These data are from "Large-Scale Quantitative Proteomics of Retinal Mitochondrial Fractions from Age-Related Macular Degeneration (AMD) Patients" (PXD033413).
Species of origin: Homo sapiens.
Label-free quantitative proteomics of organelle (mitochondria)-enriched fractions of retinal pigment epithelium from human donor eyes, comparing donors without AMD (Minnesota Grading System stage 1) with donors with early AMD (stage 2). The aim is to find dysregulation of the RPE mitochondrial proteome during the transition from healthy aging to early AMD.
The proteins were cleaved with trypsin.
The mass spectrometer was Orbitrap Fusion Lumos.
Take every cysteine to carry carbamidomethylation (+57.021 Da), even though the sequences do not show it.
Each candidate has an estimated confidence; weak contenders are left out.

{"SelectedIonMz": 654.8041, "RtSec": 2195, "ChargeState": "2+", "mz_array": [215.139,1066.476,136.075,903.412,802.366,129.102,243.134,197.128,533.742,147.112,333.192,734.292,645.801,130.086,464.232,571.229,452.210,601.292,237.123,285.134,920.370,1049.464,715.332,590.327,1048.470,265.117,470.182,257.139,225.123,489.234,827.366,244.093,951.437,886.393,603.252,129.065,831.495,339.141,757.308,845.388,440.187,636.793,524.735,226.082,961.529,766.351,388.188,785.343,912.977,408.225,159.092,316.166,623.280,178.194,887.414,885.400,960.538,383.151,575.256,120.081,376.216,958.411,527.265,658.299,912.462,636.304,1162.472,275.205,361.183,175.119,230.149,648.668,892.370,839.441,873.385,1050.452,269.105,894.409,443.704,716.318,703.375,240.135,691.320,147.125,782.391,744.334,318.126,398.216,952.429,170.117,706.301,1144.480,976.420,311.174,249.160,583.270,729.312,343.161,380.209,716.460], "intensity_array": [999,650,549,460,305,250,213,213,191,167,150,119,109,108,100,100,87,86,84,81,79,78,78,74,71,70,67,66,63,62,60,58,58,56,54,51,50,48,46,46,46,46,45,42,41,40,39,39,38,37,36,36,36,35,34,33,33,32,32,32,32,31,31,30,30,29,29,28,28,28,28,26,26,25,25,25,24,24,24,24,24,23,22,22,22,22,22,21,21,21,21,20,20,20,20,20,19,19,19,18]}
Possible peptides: {"EIYTSNHMWK": 0.99}
Modifications: none | Formula: C59H85N15O17S | Monoisotopic mass: 1307.5969 Da | Error: -2.5 ppm | Matched intensity: 70% | Backbone bonds with an ion: 8 of 9 | Protein match: Inositol 1,4,5-trisphosphate-gated calcium channel ITPR1 (ITPR1, Q14643) | Protein's organism: Homo sapiens | Precursor neutral mass: 1307.594 Da
Peaks accounted for: y1 at 147.11; y2 at 333.19; y3 at 464.23; y4 at 601.29; y5 at 715.33; y6 at 802.37; y7 at 903.41; y7++ at 452.21; y8 at 1066.48; y8++ at 533.74; b2 at 243.13; b8 at 976.42; y1-H2O at 129.10; y1-NH3 at 130.09; y2-NH3 at 316.17; y6-NH3 at 785.34; y7-H2O at 885.40; y7-NH3 at 886.39; y8-H2O at 1048.47; y8-H2O++ at 524.74; b2-H2O at 225.12; b3-H2O at 388.19; b4-H2O at 489.23; b7-H2O at 827.37; b8-H2O at 958.41; b9-H2O at 1144.48; a2 at 215.14; p-H2O++ at 645.80; int YT-CO at 237.12; int YT at 265.12; int HM at 269.11; int MW at 318.13; int SNH at 339.14; int NHM at 383.15; int TSNH at 440.19; int SNHM at 470.18; Imm-Y at 136.08; Imm-W at 159.09; y8-H2O isotope at 1049.46